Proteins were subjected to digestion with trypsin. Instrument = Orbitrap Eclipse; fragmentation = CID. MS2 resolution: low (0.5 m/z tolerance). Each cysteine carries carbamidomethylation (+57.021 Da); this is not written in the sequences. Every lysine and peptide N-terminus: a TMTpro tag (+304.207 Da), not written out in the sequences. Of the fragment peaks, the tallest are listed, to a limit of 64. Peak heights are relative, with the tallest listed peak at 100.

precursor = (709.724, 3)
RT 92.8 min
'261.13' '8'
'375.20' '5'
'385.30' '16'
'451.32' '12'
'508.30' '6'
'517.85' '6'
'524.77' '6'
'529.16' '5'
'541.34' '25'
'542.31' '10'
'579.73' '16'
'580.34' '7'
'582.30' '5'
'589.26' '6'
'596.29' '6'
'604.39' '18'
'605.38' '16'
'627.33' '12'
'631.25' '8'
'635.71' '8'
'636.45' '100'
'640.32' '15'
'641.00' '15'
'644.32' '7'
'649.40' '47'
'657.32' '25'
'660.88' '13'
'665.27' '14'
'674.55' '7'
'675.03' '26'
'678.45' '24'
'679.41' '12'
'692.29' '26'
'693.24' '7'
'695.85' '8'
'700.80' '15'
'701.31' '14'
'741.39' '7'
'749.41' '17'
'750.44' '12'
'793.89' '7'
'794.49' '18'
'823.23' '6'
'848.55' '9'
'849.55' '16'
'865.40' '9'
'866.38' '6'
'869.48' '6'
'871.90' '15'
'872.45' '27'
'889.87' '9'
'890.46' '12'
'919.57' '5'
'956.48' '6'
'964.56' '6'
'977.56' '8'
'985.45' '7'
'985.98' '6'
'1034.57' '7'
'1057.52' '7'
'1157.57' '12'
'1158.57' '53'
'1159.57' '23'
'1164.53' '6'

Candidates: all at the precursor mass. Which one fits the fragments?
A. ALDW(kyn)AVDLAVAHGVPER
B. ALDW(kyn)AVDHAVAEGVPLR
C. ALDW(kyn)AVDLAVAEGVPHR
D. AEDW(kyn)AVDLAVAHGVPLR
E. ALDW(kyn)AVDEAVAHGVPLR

Best fit: E

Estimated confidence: 90%
Ions assigned:
385.30  y(3)
524.77  y(10)++
541.34  y(5)
542.31  y(5) 13C
582.30  y(11)++
604.39  b(3)
640.32  b(9)++
678.45  y(6)
679.41  y(6) 13C
749.41  y(7)
793.89  b(12)++
794.49  b(4)
848.55  y(8)
865.40  b(5)
866.38  b(5) 13C
872.45  b(14)++
919.57  y(9)
964.56  b(6)